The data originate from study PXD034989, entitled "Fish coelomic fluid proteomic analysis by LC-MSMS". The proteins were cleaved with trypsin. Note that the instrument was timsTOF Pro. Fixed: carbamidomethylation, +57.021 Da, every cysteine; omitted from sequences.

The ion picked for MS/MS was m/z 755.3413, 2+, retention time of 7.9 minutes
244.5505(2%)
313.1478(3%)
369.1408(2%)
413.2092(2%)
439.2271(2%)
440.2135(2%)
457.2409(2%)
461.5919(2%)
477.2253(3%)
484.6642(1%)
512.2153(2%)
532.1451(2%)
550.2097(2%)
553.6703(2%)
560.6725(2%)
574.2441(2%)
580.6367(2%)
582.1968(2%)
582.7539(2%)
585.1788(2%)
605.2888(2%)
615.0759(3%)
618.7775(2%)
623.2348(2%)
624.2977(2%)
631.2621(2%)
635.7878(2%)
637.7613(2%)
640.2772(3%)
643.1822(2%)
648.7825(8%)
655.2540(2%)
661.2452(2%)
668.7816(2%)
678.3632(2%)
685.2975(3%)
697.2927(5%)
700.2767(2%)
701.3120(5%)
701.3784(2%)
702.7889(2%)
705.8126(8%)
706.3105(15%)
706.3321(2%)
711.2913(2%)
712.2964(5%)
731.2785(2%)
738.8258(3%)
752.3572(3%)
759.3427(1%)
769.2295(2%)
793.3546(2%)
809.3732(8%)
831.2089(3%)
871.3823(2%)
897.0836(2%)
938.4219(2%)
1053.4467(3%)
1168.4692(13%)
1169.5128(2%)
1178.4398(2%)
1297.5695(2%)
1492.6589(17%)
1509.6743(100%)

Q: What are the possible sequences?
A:
* VNKDDEGFQESNK (confidence 99%)

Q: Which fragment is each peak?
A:
b4-18	439.2271
b4-17	440.2135
b4	457.2409
y4	477.2253
y5	605.2888
y11-17^2	640.2772
y11^2	648.7825
y12-17^2	697.2927
b6	701.3120
y12^2	705.8126
y6	752.3572
y7	809.3732
y8	938.4219
y9	1053.4467
y10	1168.4692
precursor	1509.6743

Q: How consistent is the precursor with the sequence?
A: Error -4.1 ppm vs. calculated m/z 755.3444.